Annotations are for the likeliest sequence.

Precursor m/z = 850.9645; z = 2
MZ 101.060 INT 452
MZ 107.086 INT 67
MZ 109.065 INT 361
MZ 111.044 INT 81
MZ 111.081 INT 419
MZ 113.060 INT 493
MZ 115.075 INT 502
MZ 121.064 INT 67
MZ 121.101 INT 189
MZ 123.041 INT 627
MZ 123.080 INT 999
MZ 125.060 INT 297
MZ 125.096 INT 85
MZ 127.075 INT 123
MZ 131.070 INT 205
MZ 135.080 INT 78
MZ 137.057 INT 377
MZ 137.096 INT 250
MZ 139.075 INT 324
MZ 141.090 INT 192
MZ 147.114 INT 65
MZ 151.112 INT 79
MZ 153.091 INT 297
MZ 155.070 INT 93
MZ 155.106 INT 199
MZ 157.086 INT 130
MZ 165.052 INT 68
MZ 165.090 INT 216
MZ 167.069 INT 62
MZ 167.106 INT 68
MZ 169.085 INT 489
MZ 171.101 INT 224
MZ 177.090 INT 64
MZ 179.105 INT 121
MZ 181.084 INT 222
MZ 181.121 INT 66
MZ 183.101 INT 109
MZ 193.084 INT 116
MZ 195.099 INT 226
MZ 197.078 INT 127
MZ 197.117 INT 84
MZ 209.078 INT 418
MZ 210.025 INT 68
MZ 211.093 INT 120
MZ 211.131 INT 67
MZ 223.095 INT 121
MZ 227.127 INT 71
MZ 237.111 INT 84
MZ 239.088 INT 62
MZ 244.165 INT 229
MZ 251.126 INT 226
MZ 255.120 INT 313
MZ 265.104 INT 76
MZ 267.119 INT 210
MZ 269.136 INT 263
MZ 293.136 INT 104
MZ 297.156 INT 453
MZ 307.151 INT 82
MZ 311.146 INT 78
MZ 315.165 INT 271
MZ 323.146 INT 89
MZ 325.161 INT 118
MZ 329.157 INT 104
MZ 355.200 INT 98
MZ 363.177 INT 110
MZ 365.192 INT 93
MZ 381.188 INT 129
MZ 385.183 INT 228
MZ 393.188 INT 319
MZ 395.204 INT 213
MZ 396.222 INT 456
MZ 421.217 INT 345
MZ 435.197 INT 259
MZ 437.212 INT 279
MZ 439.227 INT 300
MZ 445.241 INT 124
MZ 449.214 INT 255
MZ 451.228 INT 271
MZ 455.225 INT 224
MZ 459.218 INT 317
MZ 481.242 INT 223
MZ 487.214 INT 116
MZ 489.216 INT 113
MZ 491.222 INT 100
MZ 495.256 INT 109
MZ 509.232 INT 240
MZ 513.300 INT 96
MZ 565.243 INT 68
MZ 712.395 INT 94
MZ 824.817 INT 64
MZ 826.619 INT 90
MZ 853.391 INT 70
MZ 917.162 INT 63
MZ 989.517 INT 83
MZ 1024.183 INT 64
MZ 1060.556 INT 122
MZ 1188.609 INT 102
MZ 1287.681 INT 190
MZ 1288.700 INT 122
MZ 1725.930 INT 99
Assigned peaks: y1 at 147.114; y2 at 244.165; b3-H2O at 297.156; b3 at 315.165; y3-H2O at 355.200; b4-H2O at 396.222; y8 2+ at 495.256; b5 at 513.300; b7 at 712.395; y8 at 989.517; y9 at 1060.556; y10 at 1188.609; y11 at 1287.681
Ranked matches:
  (carb)-GLTVVQAFQELVEPK (0.40)
Observed mass: 1699.914 Da

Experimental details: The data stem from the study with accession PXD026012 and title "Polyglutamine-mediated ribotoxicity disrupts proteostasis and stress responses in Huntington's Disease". Organisms in this study: Homo sapiens and Mus musculus. The study asks how polyglutamine-expanded huntingtin disrupts translation, leading to ribosome pausing, collisions and eIF5A depletion in Huntington's disease models. Proteomics was done on isolated polysomes, including RNase-digested polysomes, and on detergent-resistant aggregate fractions from HD mouse brain and cultured cells. Digest: trypsin. Fragment m/z values are singly charged equivalents where a charge could be assigned, and as recorded otherwise.